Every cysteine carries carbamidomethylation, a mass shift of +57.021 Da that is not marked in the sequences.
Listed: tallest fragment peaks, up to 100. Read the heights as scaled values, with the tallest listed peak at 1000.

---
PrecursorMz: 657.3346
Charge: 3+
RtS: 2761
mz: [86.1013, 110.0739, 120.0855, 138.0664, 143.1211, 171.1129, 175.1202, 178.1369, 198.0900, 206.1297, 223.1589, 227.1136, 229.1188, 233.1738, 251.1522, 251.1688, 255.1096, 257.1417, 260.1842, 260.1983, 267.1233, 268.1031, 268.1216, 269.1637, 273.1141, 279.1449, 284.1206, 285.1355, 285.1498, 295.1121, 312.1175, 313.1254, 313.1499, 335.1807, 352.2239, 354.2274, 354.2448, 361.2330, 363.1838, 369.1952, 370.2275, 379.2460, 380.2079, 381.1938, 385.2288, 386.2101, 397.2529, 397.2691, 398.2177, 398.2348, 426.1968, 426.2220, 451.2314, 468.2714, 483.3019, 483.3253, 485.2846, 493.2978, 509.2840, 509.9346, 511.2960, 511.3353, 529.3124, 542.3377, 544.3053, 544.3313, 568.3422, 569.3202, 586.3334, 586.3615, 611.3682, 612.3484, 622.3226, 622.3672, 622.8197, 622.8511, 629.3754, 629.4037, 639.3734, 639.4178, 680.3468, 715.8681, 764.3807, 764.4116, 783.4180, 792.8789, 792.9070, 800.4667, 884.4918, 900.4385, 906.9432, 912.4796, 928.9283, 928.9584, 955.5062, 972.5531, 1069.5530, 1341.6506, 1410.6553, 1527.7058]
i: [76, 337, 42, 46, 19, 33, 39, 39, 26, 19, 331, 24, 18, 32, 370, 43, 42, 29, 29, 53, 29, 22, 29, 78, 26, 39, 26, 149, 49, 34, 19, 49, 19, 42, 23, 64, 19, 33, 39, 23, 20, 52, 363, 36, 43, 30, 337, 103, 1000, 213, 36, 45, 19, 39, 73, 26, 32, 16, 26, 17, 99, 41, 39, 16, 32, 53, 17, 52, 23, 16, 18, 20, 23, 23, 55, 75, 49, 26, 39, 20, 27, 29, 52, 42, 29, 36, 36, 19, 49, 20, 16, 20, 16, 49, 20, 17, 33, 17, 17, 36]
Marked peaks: 175.1202 [y1 +R], 485.2846 [y4 +PGR], 586.3334 [y5 +T], 800.4667 [y7 +TI], 972.5531 [y9 +AT], 622.8511 [y12^2 +GTN], 680.3468 [y13^2 +D], 715.8681 [y14^2 +A], 764.4116 [y15^2 +P], 792.9070 [y16^2 +G], 900.4385 [y19^2 +GGT], 928.9584 [y20^2 +G], 171.1129 [b2 +IG], 386.2101 [b5 +GGT], 370.2275 [y3-18], 468.2714 [y4-17], 568.3422 [y5-18], 569.3202 [y5-17], 884.4918 [y8-17]
Peptide matches:
* IGGGTGPADGTNATTITPGRR [90%]
Modified residues: none; Molecular formula: C80H136N28O30; Mass error: -8.0 ppm; Explained intensity: 10%; Cleavages seen: 12 of 20; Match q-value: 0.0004; Protein match: Urease subunit beta (ureB, P69996); Protein's organism: Helicobacter pylori; Residues the ladder does not order: G3-T5, G10-N12, A13-T14, T15-I16, P18-R20

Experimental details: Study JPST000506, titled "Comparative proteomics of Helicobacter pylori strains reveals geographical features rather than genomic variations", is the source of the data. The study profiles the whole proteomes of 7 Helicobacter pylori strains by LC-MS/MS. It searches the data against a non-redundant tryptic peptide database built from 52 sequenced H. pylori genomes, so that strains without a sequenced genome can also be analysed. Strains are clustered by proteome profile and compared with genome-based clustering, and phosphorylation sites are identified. Recorded for this sample: organism: Helicobacter pylori. Digestion was done with trypsin.